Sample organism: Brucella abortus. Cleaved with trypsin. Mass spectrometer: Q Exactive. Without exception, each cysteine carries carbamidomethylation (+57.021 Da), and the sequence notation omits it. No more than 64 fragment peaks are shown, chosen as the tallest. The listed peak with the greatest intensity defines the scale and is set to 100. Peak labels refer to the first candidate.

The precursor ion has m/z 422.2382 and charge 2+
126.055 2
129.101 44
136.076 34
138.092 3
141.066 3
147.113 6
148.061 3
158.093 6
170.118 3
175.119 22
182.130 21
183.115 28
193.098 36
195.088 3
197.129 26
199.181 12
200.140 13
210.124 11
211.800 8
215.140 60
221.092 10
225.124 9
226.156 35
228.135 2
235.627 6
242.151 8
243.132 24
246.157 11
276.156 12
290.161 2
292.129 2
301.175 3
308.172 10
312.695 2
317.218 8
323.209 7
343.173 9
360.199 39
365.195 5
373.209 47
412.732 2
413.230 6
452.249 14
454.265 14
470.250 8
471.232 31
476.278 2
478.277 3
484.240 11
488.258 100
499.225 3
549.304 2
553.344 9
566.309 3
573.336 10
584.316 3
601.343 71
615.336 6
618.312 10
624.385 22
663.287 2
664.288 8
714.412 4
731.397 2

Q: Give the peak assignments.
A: 175.119 = y1, 246.157 = y2, 360.199 = y3, 488.258 = y4, 601.343 = y5, 301.175 = y5++, 243.132 = b2, 158.093 = y1-NH3, 343.173 = y3-NH3, 470.250 = y4-H2O, 471.232 = y4-NH3, 584.316 = y5-NH3, 225.124 = b2-H2O, 215.140 = a2, 413.230 = prec-H2O++, 242.151 = int. IQ

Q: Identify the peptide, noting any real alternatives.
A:
1. ELIQNAR, probability 99%
Another precursor seems to contribute: GYAVHGIK, charge 2, m/z 422.74; its peaks: 147.113 = y1, 221.092 = b2, 292.129 = b3, 317.218 = y3, 553.344 = y5, 624.385 = y6